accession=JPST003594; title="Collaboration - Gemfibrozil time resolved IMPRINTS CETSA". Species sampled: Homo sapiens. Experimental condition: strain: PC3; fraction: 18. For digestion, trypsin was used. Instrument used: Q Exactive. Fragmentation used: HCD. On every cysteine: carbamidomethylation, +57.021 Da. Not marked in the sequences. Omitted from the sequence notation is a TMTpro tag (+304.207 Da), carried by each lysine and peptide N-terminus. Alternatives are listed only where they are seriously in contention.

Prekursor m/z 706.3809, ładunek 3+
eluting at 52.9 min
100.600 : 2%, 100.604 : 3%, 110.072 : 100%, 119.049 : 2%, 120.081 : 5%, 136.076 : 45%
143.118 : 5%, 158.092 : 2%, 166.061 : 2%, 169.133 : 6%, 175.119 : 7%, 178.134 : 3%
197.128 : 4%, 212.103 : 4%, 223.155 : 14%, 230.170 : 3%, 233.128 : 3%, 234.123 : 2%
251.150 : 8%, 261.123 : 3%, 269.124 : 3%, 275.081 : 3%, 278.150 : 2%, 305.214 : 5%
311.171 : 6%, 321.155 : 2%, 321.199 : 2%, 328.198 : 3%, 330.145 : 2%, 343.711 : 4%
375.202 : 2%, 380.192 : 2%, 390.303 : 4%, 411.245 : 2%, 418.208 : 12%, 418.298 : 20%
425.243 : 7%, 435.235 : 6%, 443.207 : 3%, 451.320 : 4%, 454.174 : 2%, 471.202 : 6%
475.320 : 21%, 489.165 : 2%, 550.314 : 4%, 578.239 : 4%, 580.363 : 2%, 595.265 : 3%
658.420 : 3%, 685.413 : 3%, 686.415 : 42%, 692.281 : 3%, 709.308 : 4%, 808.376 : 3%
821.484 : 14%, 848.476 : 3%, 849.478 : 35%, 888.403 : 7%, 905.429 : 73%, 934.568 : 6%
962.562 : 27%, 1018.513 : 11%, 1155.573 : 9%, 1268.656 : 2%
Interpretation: LGPNYLHIPVNCPYR
Confidence: 0.99
Calculated monoisotopic mass: 2116.1213 Da | Intensity explained: 89% | Bond coverage: 12 of 14 | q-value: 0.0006 | Protein: Catalase (CAT, P04040) | Residues: 366-380 | Organism: Homo sapiens
Peak assignments: y1 +R = 175.119, y3 +PY = 435.235, y4 +C = 595.265, y5 +N = 709.308, y6 +V = 808.376, y7 +P = 905.429, y8 +I = 1018.513, y9 +H = 1155.573, y10 +L = 1268.656, b1 +L = 418.298, b2 +G = 475.320, b4 +PN = 686.415, b5 +Y = 849.478, b6 +L = 962.562, b7++ +H = 550.314, y1-NH3 = 158.092, y2-NH3 = 321.155, y3-NH3 = 418.208, y4-NH3 = 578.239, y5-NH3 = 692.281, y7-NH3 = 888.403, a1 = 390.303, a4 = 658.420, a5 = 821.484, a6 = 934.568, int PV-CO = 169.133, int PV = 197.128, int PN = 212.103, int LH-CO = 223.155, int PY-CO = 233.128, int LH = 251.150, int PY = 261.123, int GPN = 269.124, int NC = 275.081, int PVN = 311.171, int PVNC = 471.202, immonium H = 110.072, immonium Y = 136.076, cleaved tag = 305.214